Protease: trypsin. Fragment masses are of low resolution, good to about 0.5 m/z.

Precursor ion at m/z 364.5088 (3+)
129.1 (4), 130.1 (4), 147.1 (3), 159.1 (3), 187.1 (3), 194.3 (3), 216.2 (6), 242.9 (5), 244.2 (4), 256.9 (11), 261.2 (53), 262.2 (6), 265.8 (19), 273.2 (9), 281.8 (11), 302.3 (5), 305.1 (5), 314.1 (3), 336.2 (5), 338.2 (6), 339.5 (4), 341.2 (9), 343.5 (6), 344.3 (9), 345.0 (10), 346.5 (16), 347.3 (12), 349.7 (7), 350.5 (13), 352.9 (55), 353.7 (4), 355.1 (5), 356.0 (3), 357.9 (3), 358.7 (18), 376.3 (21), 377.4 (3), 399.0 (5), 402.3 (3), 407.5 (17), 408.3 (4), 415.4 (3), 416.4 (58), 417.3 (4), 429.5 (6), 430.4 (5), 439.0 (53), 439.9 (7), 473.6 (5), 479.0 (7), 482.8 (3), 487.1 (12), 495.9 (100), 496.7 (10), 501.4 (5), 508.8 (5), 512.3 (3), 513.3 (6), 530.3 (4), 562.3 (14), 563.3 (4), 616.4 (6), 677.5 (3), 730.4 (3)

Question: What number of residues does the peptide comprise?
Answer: It contains 9 residues.

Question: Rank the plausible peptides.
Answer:
#1 TNKADWDNK, almost certain

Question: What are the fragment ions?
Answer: y8^2 (495.9), b7^2 (416.4), y2 (261.2), y7^2 (439.0), y3 (376.3), b5^2 (265.8), b7-H2O^2 (407.5), y4 (562.3), b5-H2O^2 (256.9), y4^2 (281.8), b3 (344.3), b2 (216.2), y4 M+1 (563.3), b5 (530.3), immonium W (159.1), y5 (677.5), y3 M+1 (377.4), y1 (147.1), b4 (415.4)

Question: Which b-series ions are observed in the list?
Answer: b2, b3, b4, b5 and b7.

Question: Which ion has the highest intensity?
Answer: You are looking at y8^2 at m/z 495.9, which corresponds to the last 8 residues (NKADWDNK), charge 2+.